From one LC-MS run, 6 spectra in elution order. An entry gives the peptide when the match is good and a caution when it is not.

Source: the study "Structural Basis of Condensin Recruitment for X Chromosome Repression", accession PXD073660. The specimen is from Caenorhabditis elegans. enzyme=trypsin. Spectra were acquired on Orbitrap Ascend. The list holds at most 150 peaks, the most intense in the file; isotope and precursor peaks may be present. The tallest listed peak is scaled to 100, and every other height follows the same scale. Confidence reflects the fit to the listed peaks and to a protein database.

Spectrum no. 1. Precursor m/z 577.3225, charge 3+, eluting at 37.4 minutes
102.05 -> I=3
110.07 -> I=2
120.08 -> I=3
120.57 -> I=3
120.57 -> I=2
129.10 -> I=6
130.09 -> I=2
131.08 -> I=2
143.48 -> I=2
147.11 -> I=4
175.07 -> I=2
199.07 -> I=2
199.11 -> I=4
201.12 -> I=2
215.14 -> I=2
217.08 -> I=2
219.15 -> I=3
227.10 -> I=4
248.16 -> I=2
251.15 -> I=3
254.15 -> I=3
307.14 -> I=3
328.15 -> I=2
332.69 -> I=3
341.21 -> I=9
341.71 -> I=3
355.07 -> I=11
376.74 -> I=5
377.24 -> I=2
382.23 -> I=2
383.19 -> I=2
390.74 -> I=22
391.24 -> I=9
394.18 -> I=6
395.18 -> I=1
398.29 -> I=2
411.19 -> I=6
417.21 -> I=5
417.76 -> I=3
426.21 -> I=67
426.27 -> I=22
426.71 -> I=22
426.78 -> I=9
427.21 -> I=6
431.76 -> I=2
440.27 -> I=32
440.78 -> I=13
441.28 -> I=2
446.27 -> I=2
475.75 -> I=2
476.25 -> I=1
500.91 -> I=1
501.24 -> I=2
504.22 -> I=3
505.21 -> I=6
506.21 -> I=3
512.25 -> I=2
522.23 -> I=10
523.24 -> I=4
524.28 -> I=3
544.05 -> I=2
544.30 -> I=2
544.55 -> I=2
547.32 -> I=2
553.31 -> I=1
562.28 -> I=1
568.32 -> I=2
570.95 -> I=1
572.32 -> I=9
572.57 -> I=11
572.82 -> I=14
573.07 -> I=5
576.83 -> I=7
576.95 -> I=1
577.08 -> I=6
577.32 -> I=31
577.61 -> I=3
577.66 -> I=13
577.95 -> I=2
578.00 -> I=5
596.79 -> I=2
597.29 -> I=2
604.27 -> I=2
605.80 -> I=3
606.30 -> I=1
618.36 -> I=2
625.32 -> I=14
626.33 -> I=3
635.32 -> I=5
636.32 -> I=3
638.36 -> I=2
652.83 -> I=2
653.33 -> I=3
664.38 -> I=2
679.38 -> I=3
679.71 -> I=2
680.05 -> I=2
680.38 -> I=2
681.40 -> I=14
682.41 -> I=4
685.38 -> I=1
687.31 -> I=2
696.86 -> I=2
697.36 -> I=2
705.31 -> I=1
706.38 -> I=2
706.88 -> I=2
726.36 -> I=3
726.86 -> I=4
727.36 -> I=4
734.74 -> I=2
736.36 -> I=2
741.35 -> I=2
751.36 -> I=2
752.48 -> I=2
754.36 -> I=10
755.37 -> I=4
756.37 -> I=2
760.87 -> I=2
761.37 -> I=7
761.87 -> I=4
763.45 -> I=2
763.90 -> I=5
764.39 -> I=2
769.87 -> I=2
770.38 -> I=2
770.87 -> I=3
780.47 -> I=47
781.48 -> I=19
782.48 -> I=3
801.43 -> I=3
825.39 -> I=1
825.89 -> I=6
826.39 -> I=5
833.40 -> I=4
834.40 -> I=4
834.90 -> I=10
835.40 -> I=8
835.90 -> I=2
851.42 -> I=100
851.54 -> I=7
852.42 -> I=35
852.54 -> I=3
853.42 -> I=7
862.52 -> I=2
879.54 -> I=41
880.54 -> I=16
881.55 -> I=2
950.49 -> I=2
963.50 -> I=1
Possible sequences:
  KIRPADVVPETIM(+31.99)TK - 90%
Formula: C75H132N20O24S | Mass error: +0.7 ppm | Bond coverage: 11 of 14 | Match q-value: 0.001
Assignments: 851.42 y7+, 426.21 y7++, 780.47 b7+, 879.54 b8+, 852.42 y7+ M+1, 440.27 b8++, 577.32 p+++, 426.71 y7++ M+1, 390.74 b7++, 781.48 b7+ M+1, 880.54 b8+ M+1, 681.40 b6+, 625.32 y5+, 440.78 b8++ M+1, 754.36 y6+, 341.21 b6++, 391.24 b7++ M+1, 853.42 y7+ M+2, 427.21 y7++ M+2, 411.19 y3+, 129.10 y1-H2O+, 417.21 y7-H2O++, 147.11 y1+, 199.11 int PE-CO, 227.10 int PE, 833.40 y7-H2O+, 682.41 b6+ M+1, 755.37 y6+ M+1, 332.69 b6-NH3++, 626.33 y5+ M+1, 782.48 b7+ M+2, 524.28 y4+, 341.71 b6++ M+1, 102.05 immonium E, 801.43 y14++, 752.48 a7+, 950.49 y8+, 475.75 y8++, 763.45 b7-NH3+, 862.52 b8-NH3+, 664.38 b6-NH3+, 881.55 b8+ M+2, 130.09 y1-NH3+, 736.36 y6-H2O+, 382.23 b7-NH3++, 328.15 int PET, 604.27 int PETIM(+31.99), 215.14 int TI, 441.28 b8++ M+2, 431.76 b8-NH3++, 398.29 b3+, 756.37 y6+ M+2, 248.16 y2+, 383.19 int PADV, 705.31 int PETIM(+31.99)T, 476.25 y8++ M+1

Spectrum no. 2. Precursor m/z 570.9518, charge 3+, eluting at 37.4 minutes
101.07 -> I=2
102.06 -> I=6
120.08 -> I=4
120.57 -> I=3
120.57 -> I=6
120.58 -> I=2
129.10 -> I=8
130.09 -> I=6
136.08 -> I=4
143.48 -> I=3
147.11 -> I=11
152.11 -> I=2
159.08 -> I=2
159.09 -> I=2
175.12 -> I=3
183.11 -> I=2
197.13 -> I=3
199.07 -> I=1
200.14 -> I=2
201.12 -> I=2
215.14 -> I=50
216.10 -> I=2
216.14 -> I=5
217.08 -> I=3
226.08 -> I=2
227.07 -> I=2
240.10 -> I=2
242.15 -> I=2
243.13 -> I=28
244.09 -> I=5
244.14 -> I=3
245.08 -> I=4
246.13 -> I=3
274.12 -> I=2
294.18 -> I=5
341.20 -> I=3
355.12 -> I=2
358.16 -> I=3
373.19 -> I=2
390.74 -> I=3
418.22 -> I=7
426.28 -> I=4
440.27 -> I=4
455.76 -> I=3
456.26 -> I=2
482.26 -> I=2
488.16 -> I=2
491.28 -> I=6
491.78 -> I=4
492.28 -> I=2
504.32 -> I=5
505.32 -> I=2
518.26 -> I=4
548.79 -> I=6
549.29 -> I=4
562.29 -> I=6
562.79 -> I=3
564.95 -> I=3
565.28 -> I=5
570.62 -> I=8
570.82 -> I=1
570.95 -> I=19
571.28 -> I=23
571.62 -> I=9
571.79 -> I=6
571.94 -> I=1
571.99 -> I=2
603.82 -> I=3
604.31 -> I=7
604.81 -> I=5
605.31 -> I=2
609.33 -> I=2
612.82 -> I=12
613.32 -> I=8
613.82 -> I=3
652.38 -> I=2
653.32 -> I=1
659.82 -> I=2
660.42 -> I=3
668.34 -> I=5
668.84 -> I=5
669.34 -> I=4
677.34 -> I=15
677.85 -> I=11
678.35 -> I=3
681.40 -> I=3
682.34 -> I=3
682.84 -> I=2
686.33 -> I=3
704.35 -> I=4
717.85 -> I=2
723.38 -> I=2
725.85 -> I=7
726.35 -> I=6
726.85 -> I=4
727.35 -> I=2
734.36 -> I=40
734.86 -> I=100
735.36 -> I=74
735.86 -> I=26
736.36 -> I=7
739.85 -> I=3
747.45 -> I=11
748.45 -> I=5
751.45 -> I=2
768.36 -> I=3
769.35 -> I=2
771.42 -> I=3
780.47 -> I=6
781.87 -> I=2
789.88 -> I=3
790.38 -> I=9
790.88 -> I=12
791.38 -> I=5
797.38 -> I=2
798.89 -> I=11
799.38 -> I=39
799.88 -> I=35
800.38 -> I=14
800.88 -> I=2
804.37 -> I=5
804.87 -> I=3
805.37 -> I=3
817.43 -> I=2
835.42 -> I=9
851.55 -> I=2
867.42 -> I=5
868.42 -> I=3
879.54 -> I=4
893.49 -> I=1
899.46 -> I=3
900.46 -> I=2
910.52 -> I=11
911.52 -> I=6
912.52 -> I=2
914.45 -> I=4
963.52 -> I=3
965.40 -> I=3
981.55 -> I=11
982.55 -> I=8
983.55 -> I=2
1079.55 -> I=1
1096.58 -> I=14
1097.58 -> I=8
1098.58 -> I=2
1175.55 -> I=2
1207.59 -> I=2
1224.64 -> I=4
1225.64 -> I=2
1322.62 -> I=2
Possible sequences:
  LEN(+0.98)EQDAYSRPLFK - 95%
Formula: C76H115N19O26 | Mass error: +4.4 ppm | Bond coverage: 12 of 13 | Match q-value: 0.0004
Assignments: 734.86 y12++, 735.36 y12++ M+1, 215.14 a2+, 799.38 y13++, 799.88 y13++ M+1, 243.13 b2+, 735.86 y12++ M+2, 571.28 p+++ M+1, 570.95 p+++, 677.34 y11++, 1096.58 y9+, 800.38 y13++ M+2, 612.82 y10++, 790.88 y13-H2O++ M+1, 910.52 y7+, 677.85 y11++ M+1, 981.55 y8+, 147.11 y1+, 747.45 y6+, 790.38 y13-H2O++, 571.62 p+++ M+2, 613.32 y10++ M+1, 1097.58 y9+ M+1, 129.10 y1-H2O+, 982.55 y8+ M+1, 736.36 y12++ M+3, 604.31 y10-NH3++, 725.85 y12-H2O++, 548.79 y9++, 911.52 y7+ M+1, 102.06 immonium E, 491.28 y8++, 130.09 y1-NH3+, 726.35 y12-H2O++ M+1, 668.84 y11-H2O++ M+1, 244.09 int QD, 604.81 y10-NH3++ M+1, 504.32 y4+, 791.38 y13-H2O++ M+2, 565.28 p-NH3+++, 668.34 y11-H2O++, 216.14 a2+ M+1, 294.18 y2+, 748.45 y6+ M+1, 491.78 y8++ M+1, 245.08 int EN(+0.98), 1224.64 y10+, 549.29 y9++ M+1, 136.08 immonium Y, 726.85 y12-H2O++ M+2, 120.08 immonium F, 669.34 y11-H2O++ M+2, 678.35 y11++ M+2, 358.16 b3+, 564.95 p-H2O+++, 613.82 y10++ M+2, 660.42 y5+, 603.82 y10-H2O++, 244.14 b2+ M+1, 217.08 int EN(+0.98)-CO, 455.76 y7++, 1098.58 y9+ M+2, 1225.64 y10+ M+1, 983.55 y8+ M+2, 800.88 y13++ M+3, 216.10 int QD-CO, 492.28 y8++ M+2, 912.52 y7+ M+2, 505.32 y4+ M+1, 605.31 y10-NH3++ M+2, 101.07 immonium Q, 227.07 int EN(+0.98)-H2O, 488.16 int N(+0.98)EQD, 727.35 y12-H2O++ M+3, 456.26 y7++ M+1, 1079.55 y9-NH3+, 893.49 y7-NH3+

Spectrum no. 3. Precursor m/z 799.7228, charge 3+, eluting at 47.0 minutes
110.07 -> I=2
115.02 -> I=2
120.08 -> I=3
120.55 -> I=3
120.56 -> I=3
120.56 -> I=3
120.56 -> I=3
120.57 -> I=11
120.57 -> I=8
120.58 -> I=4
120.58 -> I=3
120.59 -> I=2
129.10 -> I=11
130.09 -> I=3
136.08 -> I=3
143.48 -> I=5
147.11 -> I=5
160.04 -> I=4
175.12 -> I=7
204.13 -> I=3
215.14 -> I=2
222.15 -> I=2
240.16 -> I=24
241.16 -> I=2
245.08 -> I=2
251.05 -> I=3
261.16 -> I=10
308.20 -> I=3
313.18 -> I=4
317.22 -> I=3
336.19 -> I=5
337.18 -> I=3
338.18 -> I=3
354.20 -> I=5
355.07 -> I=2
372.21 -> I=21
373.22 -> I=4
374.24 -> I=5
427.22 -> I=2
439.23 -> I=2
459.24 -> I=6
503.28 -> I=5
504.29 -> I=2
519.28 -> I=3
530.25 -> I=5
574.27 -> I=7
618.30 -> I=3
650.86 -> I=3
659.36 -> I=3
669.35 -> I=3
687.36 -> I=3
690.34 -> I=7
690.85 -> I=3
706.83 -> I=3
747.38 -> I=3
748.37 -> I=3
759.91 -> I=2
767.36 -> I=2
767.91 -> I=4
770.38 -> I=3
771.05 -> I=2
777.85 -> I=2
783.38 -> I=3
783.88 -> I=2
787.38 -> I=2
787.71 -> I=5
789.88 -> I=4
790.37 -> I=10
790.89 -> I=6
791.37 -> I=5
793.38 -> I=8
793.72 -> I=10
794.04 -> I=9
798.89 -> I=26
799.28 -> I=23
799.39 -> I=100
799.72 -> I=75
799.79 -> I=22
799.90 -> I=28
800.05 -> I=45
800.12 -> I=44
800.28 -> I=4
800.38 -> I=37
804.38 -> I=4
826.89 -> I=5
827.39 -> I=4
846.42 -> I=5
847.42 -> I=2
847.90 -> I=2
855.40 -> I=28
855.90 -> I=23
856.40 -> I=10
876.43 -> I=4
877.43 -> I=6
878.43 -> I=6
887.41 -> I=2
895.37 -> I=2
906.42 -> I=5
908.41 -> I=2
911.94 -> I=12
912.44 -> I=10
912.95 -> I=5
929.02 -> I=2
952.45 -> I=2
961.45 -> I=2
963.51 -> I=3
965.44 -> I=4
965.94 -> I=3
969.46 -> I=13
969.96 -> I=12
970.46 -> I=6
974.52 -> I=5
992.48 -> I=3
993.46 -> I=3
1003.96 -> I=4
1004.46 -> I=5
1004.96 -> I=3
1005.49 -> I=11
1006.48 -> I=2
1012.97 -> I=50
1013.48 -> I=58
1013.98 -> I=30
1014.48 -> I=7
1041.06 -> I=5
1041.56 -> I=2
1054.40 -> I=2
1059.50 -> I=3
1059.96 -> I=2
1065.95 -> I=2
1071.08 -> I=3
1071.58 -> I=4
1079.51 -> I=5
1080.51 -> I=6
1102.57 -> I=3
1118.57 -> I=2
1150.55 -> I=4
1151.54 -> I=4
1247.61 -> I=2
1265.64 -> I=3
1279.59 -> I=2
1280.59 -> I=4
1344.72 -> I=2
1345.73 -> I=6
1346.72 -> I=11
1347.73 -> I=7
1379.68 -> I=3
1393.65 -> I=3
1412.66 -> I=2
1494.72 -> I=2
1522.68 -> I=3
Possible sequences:
  KYELDQEVIEASNT(-18.01)QEVTYR - 15%
  KYELDQEVIEASNTQEVT(-18.01)YR - 15%
  KYELDQEVIEASNTQE(-18.01)VTYR - 5%
  KYELDQEVIEAS(-18.01)NTQEVTYR - 5%
Assignments, assuming the first: 799.72 p+++, 800.05 p+++ M+1, 1005.49 b8+, 175.12 y1+, 1080.51 y9+ M+1, 878.43 a7+, 906.42 b7+, 1079.51 y9+, 1151.54 y10+ M+1, 1150.55 y10+, 136.08 immonium Y, 992.48 y8+, 1279.59 y11+, 1247.61 b10+, 1006.48 b8+ M+1, 1118.57 b9+, 439.23 y3+

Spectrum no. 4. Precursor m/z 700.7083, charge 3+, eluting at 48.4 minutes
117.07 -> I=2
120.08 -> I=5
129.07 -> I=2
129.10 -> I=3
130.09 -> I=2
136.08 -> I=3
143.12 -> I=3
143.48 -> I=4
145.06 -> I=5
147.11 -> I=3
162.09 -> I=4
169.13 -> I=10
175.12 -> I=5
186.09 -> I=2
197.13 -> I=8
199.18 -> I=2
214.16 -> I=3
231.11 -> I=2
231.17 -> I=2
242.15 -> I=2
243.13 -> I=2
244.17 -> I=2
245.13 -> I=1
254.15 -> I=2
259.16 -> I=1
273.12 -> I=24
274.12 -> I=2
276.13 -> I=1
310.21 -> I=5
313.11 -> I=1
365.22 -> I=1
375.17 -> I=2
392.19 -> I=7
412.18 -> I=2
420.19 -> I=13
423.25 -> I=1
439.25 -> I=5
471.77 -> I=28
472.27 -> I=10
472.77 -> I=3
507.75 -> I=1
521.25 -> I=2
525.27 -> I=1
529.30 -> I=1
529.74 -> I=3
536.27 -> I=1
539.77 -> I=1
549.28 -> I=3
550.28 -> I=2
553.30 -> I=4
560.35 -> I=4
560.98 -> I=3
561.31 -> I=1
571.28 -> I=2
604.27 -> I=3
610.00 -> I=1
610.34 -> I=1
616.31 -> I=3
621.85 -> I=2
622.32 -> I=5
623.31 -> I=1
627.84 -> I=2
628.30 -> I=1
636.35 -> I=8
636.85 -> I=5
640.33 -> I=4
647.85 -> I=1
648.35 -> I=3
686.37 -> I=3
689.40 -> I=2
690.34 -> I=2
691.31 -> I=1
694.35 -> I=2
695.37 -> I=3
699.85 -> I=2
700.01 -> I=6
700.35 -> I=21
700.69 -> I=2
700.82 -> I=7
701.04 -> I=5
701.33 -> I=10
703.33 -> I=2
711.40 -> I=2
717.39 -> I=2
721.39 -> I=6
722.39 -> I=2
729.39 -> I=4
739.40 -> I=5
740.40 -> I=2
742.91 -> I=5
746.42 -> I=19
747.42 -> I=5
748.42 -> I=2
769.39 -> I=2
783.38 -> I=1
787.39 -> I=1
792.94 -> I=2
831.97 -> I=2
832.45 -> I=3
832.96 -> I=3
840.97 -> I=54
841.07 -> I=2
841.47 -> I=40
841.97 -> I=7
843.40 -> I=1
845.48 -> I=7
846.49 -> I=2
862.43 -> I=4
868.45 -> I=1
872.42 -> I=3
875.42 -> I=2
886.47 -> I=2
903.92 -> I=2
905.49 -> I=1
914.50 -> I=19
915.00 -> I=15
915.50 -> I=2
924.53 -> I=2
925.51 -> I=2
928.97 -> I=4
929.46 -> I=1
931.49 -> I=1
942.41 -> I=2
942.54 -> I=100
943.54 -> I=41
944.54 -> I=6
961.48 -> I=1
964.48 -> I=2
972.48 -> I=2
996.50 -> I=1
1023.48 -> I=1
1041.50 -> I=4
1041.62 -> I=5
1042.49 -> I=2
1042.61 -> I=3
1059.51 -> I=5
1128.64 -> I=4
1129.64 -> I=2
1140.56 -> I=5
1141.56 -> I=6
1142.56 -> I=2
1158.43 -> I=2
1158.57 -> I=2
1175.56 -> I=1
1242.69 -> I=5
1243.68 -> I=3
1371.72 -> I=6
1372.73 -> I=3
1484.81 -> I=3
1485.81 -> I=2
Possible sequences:
  SGQFPVIENSVPVGETK(+57.02)VR - 70%
Assignments: 942.54 y8+, 840.97 y15++, 943.54 y8+ M+1, 841.47 y15++ M+1, 471.77 y8++, 273.12 b3+, 914.50 y16++, 746.42 y6+, 915.00 y16++ M+1, 420.19 b4+, 472.27 y8++ M+1, 169.13 int PV-CO, 197.13 int PV, 845.48 y7+, 841.97 y15++ M+2, 392.19 a4+, 1371.72 y12+, 1141.56 b11-NH3+, 944.54 y8+ M+2, 742.91 y13++, 1242.69 y11+, 1059.51 b10+, 439.25 int PVIE, 145.06 b2+, 120.08 immonium F, 1140.56 b11-H2O+, 747.42 y6+ M+1, 175.12 y1+, 310.21 int PVI, 1128.64 y10+, 640.33 int PVIENS, 553.30 int PVIEN, 1041.50 b10-H2O+, 560.35 y4+, 729.39 b7+, 616.31 b6+, 832.45 y15-NH3++, 1372.73 y12+ M+1, 686.37 y12++, 832.96 y15-NH3++ M+1, 472.77 y8++ M+2, 1484.81 y13+, 186.09 int GQ, 846.49 y7+ M+1, 1129.64 y10+ M+1, 748.42 y6+ M+2, 689.40 y5+, 1158.57 b11+, 831.97 y15-H2O++, 1142.56 b11-NH3+ M+1, 924.53 y8-H2O+, 117.07 a2+, 915.50 y16++ M+2, 1485.81 y13+ M+1, 925.51 y8-NH3+, 621.85 y11++, 972.48 b9+, 274.12 b3+ M+1, 254.15 int PVG, 243.13 int IE, 245.13 a3+, 610.00 y16+++, 610.34 y16+++ M+1, 423.25 y7++, 276.13 int QF, 905.49 y16-H2O++

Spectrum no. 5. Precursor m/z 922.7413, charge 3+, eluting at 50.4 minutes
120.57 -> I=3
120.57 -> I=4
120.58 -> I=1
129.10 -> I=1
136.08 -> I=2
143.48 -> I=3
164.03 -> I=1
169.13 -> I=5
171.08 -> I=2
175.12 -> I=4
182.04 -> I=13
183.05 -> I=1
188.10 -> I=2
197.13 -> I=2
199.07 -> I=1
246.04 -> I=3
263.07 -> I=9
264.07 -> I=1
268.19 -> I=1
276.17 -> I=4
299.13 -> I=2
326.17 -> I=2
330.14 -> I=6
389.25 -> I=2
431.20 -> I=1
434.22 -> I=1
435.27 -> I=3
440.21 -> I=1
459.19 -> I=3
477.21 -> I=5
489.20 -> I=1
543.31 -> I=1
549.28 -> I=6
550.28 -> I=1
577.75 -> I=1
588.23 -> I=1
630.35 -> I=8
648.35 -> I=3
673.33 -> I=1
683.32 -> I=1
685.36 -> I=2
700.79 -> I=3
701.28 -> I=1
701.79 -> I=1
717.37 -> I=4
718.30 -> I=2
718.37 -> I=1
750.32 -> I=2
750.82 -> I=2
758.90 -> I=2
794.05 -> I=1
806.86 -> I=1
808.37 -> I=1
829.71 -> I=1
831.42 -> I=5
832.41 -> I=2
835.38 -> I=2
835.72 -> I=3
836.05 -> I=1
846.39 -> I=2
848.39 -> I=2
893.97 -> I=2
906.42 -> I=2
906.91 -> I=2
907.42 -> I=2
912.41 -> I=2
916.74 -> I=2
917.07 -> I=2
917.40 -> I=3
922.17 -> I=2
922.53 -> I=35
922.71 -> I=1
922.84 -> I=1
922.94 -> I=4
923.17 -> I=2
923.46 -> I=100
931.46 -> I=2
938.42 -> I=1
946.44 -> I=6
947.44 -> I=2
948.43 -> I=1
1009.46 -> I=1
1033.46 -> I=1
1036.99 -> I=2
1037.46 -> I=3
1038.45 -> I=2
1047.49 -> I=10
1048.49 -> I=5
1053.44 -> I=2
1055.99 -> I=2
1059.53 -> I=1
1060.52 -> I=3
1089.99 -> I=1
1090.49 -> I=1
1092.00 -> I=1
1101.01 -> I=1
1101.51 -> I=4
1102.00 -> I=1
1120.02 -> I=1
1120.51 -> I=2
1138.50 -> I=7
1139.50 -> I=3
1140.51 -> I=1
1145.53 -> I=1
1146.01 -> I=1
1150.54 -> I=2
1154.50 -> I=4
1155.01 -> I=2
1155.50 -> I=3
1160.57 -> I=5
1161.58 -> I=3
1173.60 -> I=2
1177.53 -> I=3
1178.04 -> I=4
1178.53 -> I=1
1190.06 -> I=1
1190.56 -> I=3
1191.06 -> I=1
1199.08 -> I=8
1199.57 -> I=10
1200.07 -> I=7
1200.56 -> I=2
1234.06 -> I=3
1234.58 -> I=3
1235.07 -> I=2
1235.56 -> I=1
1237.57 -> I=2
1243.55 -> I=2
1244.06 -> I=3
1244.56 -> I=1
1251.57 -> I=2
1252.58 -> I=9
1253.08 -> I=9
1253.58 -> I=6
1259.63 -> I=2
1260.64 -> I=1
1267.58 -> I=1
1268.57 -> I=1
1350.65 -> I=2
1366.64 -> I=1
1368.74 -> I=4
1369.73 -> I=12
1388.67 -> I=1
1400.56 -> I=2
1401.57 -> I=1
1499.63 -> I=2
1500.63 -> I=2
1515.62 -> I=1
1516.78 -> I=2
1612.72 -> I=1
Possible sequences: unassigned

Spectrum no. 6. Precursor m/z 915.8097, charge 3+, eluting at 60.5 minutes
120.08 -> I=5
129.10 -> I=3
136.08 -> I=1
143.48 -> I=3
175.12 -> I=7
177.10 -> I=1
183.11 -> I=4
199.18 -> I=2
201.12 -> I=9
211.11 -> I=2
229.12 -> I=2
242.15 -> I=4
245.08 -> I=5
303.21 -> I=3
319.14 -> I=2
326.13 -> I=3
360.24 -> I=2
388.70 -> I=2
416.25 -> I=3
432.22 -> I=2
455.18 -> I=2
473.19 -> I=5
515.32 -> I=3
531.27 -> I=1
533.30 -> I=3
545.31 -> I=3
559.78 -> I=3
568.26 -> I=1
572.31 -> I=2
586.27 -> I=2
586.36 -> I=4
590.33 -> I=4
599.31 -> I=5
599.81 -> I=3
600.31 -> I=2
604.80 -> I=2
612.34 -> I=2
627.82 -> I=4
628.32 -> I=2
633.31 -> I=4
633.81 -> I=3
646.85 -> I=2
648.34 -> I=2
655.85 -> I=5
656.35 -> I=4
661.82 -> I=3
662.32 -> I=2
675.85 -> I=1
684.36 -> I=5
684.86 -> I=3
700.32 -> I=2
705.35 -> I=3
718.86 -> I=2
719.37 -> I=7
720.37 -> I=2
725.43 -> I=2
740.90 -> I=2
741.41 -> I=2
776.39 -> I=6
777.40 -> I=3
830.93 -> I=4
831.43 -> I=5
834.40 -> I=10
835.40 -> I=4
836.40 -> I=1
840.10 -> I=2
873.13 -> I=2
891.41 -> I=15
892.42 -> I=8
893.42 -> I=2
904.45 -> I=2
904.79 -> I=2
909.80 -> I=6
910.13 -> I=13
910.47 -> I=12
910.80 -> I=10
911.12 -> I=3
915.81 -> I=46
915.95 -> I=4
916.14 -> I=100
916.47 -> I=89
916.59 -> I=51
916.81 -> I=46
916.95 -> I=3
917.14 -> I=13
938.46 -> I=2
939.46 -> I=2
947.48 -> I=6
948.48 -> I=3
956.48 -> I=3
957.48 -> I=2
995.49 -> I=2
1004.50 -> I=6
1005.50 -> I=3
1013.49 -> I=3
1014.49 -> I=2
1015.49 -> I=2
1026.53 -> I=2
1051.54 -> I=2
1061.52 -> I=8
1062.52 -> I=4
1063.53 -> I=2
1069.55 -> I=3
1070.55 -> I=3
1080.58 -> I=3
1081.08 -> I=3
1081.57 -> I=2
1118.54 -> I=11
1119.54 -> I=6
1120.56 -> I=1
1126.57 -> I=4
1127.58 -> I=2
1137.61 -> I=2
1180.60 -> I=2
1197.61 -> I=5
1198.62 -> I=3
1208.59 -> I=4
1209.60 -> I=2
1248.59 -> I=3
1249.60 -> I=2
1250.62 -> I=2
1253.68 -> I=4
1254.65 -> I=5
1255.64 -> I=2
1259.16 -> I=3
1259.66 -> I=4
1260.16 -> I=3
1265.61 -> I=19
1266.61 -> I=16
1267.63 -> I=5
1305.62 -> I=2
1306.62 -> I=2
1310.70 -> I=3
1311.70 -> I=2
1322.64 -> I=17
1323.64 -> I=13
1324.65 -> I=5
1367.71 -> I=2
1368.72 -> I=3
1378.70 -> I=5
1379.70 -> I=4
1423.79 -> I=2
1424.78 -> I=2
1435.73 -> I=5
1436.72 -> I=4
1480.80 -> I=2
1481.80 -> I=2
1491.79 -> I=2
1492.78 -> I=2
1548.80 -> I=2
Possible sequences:
  EVDEINKQLQLLGFNIDADTEK(+57.02)R - 35%
  EVDEINKQLQLLGFNIDAD(+57.02)TEKR - 20%
  EVDEINKQLQLLGFNIDADTE(+57.02)KR - 15%
Assignments, assuming the first: 916.14 p+++ M+1, 916.47 p+++ M+2, 915.81 p+++, 916.81 p+++ M+3, 1265.61 y10+, 1322.64 y11+, 1266.61 y10+ M+1, 891.41 y7+, 910.13 p-NH3+++, 1323.64 y11+ M+1, 910.47 p-NH3+++ M+1, 1118.54 y9+, 910.80 p-NH3+++ M+2, 201.12 a2+, 892.42 y7+ M+1, 175.12 y1+, 1004.50 y8+, 776.39 y6+, 1119.54 y9+ M+1, 909.80 p-H2O+++, 1324.65 y11+ M+2, 245.08 int DE, 1267.63 y10+ M+2, 655.85 b11++, 120.08 immonium F, 1197.61 b10+, 1435.73 y12+, 599.31 b10++, 473.19 b4+, 633.31 y10++, 590.33 y4+, 1436.72 y12+ M+1, 1259.66 y21++ M+1, 242.15 int QL, 656.35 b11++ M+1, 1081.08 y18++ M+1, 326.13 b3-H2O+, 661.82 y11++, 1070.55 b9+ M+1, 1198.62 b10+ M+1, 1080.58 y18++, 1260.16 y21++ M+2, 1069.55 b9+, 1248.59 y10-NH3+, 599.81 b10++ M+1, 633.81 y10++ M+1, 1259.16 y21++, 1310.70 b11+, 559.78 y9++, 705.35 y5+, 777.40 y6+ M+1, 956.48 b8+, 1005.50 y8+ M+1, 1480.80 b13+, 1081.57 y18++ M+2, 939.46 b8-H2O+ M+1, 938.46 b8-H2O+, 1311.70 b11+ M+1, 586.27 b5+, 1424.78 b12+ M+1, 388.70 y6++, 1306.62 y11-NH3+ M+1, 1305.62 y11-NH3+, 455.18 b4-H2O+, 360.24 y2+, 211.11 b2-H2O+, 319.14 int GFN, 1481.80 b13+ M+1, 229.12 b2+, 1180.60 b10-NH3+, 893.42 y7+ M+2, 432.22 int LGFN, 646.85 b11-H2O++, 1249.60 y10-NH3+ M+1, 741.41 b13++ M+1, 1051.54 b9-H2O+, 662.32 y11++ M+1, 1423.79 b12+, 600.31 b10++ M+2, 740.90 b13++, 957.48 b8+ M+1, 1250.62 y21-NH3++, 700.32 b6+, 1548.80 y13+, 568.26 b5-H2O+